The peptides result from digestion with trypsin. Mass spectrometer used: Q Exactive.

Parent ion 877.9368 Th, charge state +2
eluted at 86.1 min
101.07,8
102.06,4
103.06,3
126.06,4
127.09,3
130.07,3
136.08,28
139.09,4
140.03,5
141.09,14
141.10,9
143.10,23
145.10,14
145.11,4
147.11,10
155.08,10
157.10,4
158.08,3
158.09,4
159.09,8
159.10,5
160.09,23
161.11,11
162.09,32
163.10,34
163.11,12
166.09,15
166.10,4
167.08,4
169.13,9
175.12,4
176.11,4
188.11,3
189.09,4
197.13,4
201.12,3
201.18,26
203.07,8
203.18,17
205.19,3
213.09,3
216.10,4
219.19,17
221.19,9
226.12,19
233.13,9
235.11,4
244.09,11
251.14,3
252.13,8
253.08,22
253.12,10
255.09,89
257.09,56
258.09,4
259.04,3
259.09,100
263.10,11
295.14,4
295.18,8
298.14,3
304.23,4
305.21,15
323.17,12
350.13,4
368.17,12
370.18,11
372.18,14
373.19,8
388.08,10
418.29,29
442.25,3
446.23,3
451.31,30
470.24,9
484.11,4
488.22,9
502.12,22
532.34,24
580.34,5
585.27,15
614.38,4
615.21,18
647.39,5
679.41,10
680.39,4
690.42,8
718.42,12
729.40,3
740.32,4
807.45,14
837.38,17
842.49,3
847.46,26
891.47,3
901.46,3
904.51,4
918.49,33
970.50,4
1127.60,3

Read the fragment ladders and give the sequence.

Since the precursor at m/z 877.9368 has charge 2+, its neutral mass is 1753.859 Da.

Beginning at water plus a proton (19.018), read the y ions from the C-terminus:
y1 166.09: +147.07 = F
y2 253.12: +87.03 = S
y? 740.32: +487.20 = residues left unassigned
y? 837.38: +97.06 = P
Delta (MH+ - last y): 917.49 = residues left unassigned

Take a proton (1.007) as the start and read the b series from the N-terminus:
b1 418.29: +417.28 = L/I with the terminal +304.21
b2 532.34: +114.05 = N
b3 718.42: +186.08 = W
b4 847.46: +129.04 = E
b5 918.49: +71.03 = A

Putting the steps together: [iTRAQ8plex]-LNWEAP[487.20 Da]SF. This is not a full sequence. L stands for leucine or isoleucine, which have the same mass.

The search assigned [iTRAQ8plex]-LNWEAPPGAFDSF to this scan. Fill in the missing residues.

Gap 487.20 -> PGAFD (487.207)
The peptide's calculated mass is 1753.862 Da.

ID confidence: high, 99%
Annotation:
- b5, 918.49
- b1, 418.29
- b4, 847.46
- b2, 532.34
- y8, 837.38
- cleaved tag, 305.21
- y1, 166.09
- b3, 718.42
- y2, 253.12
- a3, 690.42
- W immonium, 159.09
- y3-H2O, 350.13
- E immonium, 102.06
- y2-H2O, 235.11
- y7, 740.32
- b5-NH3, 901.46